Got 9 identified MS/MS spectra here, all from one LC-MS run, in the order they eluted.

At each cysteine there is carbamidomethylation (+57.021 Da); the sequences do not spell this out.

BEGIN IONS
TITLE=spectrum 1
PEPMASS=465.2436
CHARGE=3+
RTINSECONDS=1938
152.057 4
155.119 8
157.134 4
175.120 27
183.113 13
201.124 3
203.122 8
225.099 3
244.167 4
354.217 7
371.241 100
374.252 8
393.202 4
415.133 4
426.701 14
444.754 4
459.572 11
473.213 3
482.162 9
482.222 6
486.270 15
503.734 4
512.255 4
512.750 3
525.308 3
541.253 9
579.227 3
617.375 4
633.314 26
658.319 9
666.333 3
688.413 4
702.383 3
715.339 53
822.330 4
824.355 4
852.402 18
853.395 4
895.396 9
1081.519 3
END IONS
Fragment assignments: 175.120 y1 | 183.113 b2-NH3 | 354.217 y3-NH3 | 371.241 y3 | 426.701 y8(2+) | 459.572 p-NH3(3+) | 482.222 y9-NH3(2+) | 486.270 y4 | 503.734 b10-NH3(2+) | 512.255 b10(2+) | 525.308 b5-NH3 | 541.253 y10(2+) | 633.314 y12(2+) | 658.319 y6 | 715.339 y7 | 852.402 y8 | 1081.519 y10
Best hit: KALTQHGGDDPVR
Assignment confidence: 99%
Chemical formula: C58H96N20O20; Source protein: Phosphate regulon transcriptional regulatory protein PhoB (phoB, Q5LS17); Species: Ruegeria pomeroyi

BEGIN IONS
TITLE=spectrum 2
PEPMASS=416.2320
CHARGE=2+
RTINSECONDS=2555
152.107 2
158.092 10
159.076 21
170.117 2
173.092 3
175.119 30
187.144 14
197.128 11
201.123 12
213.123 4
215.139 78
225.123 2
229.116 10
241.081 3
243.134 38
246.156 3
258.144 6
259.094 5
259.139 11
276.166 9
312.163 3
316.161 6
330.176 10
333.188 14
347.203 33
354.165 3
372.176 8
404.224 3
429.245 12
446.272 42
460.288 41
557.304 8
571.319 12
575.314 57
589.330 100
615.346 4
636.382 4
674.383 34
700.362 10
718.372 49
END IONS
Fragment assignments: 158.092 y1-NH3 | 173.092 AT internal | 175.119 y1 | 215.139 a2 | 225.123 b2-H2O | 241.081 EE-H2O internal | 243.134 b2 | 259.094 EE internal | 259.139 y2-NH3 | 276.166 y2 | 330.176 y3-NH3 | 347.203 y3 | 354.165 b3-H2O | 372.176 b3 | 460.288 y4 | 571.319 y5-H2O | 589.330 y5 | 700.362 y6-H2O | 718.372 y6
Best hit: LEEIATR
Assignment confidence: 99%
Chemical formula: C35H62N10O13; Source protein: 2-hydroxychromene-2-carboxylate isomerase (nahD, Q5LNP5); Species: Ruegeria pomeroyi
Probable co-eluting peptide: SAVELSAR, 2+, precursor 416.73. Ions: 159.076 b2 | 246.156 y2 | 258.144 b3 | 333.188 y3 | 446.272 y4 | 575.314 y5 | 674.383 y6

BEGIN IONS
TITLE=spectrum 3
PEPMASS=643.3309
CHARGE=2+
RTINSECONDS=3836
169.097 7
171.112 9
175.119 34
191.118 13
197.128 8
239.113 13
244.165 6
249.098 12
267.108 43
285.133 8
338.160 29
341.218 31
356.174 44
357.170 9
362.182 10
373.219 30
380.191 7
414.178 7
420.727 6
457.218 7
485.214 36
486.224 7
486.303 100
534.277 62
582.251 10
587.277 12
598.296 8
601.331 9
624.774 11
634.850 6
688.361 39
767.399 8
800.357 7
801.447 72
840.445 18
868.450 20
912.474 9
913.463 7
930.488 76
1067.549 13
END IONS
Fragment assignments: 175.119 y1 | 191.118 a2 | 239.113 HE-CO internal | 249.098 HE-H2O internal | 267.108 HE internal | 285.133 FH internal | 338.160 b3-H2O | 356.174 b3 | 362.182 HEI-H2O internal | 373.219 y3 | 380.191 HEI internal | 414.178 FHE internal | 457.218 a4 | 485.214 b4 | 486.303 y4 | 534.277 y9(2+) | 598.296 b5 | 601.331 y5 | 688.361 y6 | 800.357 b7 | 801.447 y7 | 912.474 y8-H2O | 913.463 y8-NH3 | 930.488 y8 | 1067.549 y9
Best hit: AFHEISDIPTR
Assignment confidence: 99%
Chemical formula: C57H88N16O18; Source protein: Lysine--tRNA ligase (lysS, Q5LW87); Species: Ruegeria pomeroyi

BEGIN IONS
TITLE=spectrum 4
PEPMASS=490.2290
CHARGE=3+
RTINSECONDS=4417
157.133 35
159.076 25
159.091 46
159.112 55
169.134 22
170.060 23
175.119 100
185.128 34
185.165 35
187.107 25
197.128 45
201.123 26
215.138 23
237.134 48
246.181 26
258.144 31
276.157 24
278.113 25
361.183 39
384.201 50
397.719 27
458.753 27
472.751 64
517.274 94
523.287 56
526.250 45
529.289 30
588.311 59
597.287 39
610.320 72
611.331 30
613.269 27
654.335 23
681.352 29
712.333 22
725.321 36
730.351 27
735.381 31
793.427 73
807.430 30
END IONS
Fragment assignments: 258.144 y2-H2O | 276.157 y2 | 384.201 b3 | 526.250 y4 | 597.287 y5 | 725.321 b6
Best hit: FVHPDEFASYEK
Assignment confidence: 90%
Chemical formula: C69H93N15O21; Source protein: Lipoyl synthase (lipA, Q5LRM3); Species: Ruegeria pomeroyi

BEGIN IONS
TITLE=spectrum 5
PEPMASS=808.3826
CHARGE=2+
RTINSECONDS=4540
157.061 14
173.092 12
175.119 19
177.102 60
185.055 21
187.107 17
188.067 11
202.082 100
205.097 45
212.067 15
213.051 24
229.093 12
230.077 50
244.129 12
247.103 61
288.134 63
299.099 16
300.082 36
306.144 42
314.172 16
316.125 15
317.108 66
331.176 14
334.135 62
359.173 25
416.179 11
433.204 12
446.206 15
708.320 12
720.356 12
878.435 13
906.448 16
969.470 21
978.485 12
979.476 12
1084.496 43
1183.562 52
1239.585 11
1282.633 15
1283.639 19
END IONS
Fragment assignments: 173.092 TA internal | 177.102 a2 | 187.107 VS internal | 202.082 SN internal | 205.097 b2 | 229.093 y2-H2O | 230.077 y2-NH3 | 244.129 DK internal | 247.103 y2 | 288.134 b3-H2O | 306.144 b3 | 314.172 VDV internal | 316.125 y3-H2O | 317.108 y3-NH3 | 334.135 y3 | 359.173 b4-H2O | 416.179 y4-NH3 | 433.204 y4 | 446.206 b5-H2O | 969.470 b9 | 1084.496 b10 | 1183.562 b11 | 1239.585 y11 | 1282.633 b12 | 1283.639 b12 isotope
Best hit: GFTASYDKVDVVSNN
Assignment confidence: 99%
Chemical formula: C70H106N18O26; Source protein: Invasion associated family protein (SPO1933, Q5LS37); Species: Ruegeria pomeroyi

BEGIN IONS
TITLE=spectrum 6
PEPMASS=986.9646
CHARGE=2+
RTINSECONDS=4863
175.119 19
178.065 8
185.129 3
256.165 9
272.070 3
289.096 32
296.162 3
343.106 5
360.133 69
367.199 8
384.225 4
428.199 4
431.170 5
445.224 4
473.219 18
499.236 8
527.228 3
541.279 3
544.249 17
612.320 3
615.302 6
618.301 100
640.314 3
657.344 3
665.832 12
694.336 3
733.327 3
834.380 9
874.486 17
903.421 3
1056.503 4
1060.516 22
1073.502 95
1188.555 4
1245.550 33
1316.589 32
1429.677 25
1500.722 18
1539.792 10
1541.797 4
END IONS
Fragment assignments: 175.119 y1 | 185.129 AL internal | 256.165 ALA internal | 272.070 b2-NH3 | 289.096 b2 | 343.106 b3-NH3 | 360.133 b3 | 384.225 QALA internal | 445.224 a4 | 473.219 b4 | 527.228 b5-NH3 | 544.249 b5 | 618.301 y5 | 640.314 b6-NH3 | 657.344 b6 | 733.327 y6 | 834.380 y7 | 1073.502 y10 | 1245.550 y12 | 1316.589 y13 | 1429.677 y14 | 1500.722 y15
Best hit: CQALALAGDPAATDPVCSR
Assignment confidence: 99%
Chemical formula: C80H133N25O29S2; Source protein: PqqA peptide cyclase (pqqE, Q5LTB4); Species: Ruegeria pomeroyi

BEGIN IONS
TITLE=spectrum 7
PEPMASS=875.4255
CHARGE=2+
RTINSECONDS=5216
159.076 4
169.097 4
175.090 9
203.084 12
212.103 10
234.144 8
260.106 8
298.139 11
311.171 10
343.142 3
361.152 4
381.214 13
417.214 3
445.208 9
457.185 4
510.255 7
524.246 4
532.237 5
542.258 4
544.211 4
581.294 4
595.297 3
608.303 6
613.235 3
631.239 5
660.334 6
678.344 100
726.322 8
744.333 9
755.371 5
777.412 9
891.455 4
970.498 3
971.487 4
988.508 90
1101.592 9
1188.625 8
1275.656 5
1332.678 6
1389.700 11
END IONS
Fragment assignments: 159.076 GT internal | 169.097 PA internal | 175.090 a2 | 203.084 b2 | 212.103 PN internal | 234.144 y2 | 260.106 b3 | 298.139 PAE internal | 311.171 PNV internal | 343.142 b4-H2O | 361.152 b4 | 381.214 y3 | 445.208 PAEF internal | 457.185 b6-H2O | 510.255 y4 | 532.237 PAEFS internal | 581.294 y5 | 608.303 PNVPAE internal | 660.334 y6-H2O | 678.344 y6 | 744.333 b9-H2O | 777.412 y7 | 891.455 y8 | 970.498 y9-H2O | 971.487 y9-NH3 | 988.508 y9 | 1101.592 y10 | 1188.625 y11 | 1275.656 y12 | 1332.678 y13 | 1389.700 y14
Best hit: MAGTGGSSLPNVPAEFSK
Assignment confidence: 99%
Chemical formula: C75H120N20O26S; Source protein: Peptidyl-prolyl cis-trans isomerase (SPO2234, Q5LR95); Species: Ruegeria pomeroyi

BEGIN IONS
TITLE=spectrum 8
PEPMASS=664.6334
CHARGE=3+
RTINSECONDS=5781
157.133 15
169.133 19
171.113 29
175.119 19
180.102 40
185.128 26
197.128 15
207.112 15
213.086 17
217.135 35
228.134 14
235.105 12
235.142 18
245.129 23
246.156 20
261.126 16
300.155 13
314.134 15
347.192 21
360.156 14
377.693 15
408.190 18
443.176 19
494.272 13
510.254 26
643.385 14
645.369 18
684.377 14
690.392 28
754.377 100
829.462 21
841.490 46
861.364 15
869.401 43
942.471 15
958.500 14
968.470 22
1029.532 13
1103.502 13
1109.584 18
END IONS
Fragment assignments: 197.128 b2-CH4SO | 261.126 b2 | 314.134 PDT internal | 347.192 y3 | 360.156 DPF internal | 377.693 y6(2+) | 408.190 PFY internal | 443.176 PDTE internal | 510.254 y4 | 754.377 y6 | 861.364 b8 | 869.401 y7 | 968.470 y8
Best hit: LM(+15.99)PDTESAYVDPFYAEK
Assignment confidence: 90%
Chemical formula: C90H130N18O31S; Source protein: Glutamine synthetase (glnA, Q5LR37); Species: Ruegeria pomeroyi

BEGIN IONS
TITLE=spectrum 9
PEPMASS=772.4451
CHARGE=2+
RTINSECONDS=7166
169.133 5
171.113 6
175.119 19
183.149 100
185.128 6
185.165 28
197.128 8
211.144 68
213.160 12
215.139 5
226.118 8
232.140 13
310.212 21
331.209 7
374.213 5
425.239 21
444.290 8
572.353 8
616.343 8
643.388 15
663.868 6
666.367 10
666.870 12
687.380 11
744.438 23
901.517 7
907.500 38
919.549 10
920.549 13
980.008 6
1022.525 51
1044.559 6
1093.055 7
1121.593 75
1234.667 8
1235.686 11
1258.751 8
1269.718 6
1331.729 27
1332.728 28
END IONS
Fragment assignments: 169.133 VP-CO internal | 175.119 y1 | 183.149 PI-CO internal | 185.165 a2 | 197.128 VP internal | 211.144 PI internal | 213.160 b2 | 232.140 y2 | 310.212 b3 | 331.209 y3 | 425.239 PIVD internal | 444.290 y4 | 572.353 y5 | 643.388 y6 | 666.367 y12(2+) | 666.870 y12(2+) isotope | 744.438 y7 | 907.500 y8 | 1022.525 y9 | 1121.593 y10 | 1234.667 y11 | 1331.729 y12 | 1332.728 y12 isotope
Best hit: IVPIVDYTAQLVGR
Assignment confidence: 99%
Chemical formula: C71H118N18O20; Source protein: Heat-inducible transcription repressor HrcA (hrcA, Q5LWF5); Species: Ruegeria pomeroyi

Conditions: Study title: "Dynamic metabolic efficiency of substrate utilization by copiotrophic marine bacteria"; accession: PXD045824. Species in the dataset: Alteromonas macleodii and Ruegeria pomeroyi DSS-3. Recorded for this sample: strain: DSS-3; material: cells; medium: acetate. Peptides were generated by digestion with trypsin. Acquired on Orbitrap Fusion.